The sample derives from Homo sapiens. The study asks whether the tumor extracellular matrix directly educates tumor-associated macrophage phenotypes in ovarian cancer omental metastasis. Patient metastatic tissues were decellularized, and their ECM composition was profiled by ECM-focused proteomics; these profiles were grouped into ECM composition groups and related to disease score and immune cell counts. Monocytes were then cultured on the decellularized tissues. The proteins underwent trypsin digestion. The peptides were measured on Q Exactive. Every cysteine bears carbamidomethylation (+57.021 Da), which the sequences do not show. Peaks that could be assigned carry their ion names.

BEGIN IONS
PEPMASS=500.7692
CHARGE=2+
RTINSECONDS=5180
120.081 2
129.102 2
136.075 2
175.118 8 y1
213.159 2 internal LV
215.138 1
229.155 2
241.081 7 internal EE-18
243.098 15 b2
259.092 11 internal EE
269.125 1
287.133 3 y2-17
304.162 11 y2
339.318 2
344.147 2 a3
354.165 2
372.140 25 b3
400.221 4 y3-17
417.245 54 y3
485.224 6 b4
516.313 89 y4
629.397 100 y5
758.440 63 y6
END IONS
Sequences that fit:
1. (+42.01)-AEELVLER 99%
Modified residues: acetylation on the N-terminus
Calculated mass: 999.5237 Da
Error: +0.2 ppm
Bond coverage: 6 of 7
Source protein: Protein-glutamine gamma-glutamyltransferase 2 (TGM2, P21980)
Precursor neutral mass: 999.524 Da
Order taken from the database: A1-E2